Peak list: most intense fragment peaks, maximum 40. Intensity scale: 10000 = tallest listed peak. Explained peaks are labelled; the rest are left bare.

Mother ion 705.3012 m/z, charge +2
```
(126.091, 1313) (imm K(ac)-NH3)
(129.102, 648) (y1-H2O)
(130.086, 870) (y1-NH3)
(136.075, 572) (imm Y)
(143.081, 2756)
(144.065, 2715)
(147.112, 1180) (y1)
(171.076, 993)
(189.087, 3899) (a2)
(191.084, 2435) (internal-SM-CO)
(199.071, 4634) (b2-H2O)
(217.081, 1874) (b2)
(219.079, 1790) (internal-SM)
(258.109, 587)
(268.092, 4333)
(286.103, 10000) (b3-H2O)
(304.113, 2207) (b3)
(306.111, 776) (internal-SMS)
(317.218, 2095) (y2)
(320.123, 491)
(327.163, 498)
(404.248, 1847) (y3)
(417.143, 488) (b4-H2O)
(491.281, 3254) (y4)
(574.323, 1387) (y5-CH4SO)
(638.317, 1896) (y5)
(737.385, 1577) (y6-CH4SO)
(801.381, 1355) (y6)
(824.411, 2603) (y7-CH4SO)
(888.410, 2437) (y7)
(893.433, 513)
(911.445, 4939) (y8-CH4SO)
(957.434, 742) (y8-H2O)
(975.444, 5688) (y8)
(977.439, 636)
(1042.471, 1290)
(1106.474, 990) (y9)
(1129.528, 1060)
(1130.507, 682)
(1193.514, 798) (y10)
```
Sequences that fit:
* DTSMSSYM[+15.9949]SSK[+42.0106]K: strong
Modified residues: oxidation on M8 and acetylation on K11
Chemical formula: C56H92N14O24S2
Monoisotopic mass: 1408.5850 Da
Matched intensity: 80%
Observed mass: 1408.588 Da
Stretches of unproven order: D1-T2

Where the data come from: The proteins had been digested by trypsin. Data were collected with HCD fragmentation on Q Exactive.